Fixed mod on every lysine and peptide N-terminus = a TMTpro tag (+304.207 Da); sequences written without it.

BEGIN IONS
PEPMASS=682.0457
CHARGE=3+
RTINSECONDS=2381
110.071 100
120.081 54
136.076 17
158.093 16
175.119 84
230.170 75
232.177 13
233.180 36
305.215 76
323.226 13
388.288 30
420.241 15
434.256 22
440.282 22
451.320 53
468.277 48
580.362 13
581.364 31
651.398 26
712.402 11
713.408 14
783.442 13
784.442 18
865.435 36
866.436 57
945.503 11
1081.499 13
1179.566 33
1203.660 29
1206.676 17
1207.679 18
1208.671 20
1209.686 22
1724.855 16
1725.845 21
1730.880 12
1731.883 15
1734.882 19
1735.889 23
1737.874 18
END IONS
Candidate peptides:
1) EKPTDMQNFGLR: very likely
Elemental formula: C77[13C]14H148N20[15N]4O26S
Monoisotopic mass: 2043.1068 Da
Precursor error: +4.1 ppm
Explained intensity: 25%
Bond coverage: 4 of 11
Taxon: Homo sapiens
Peak identities: 175.119 (y1), 305.215 (cleaved tag), 120.081 (immonium F), 865.435 (y7), 434.256 (b1), 158.093 (y1-17), 1081.499 (y9)

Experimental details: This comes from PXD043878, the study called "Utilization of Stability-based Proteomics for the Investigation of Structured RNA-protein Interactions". Sample source (organism): Homo sapiens. Recorded for this sample: strain: LNCaP; material: nuclear lysate. Cleaved with trypsin. The spectra come from Orbitrap Exploris 480, and fragmentation was by HCD.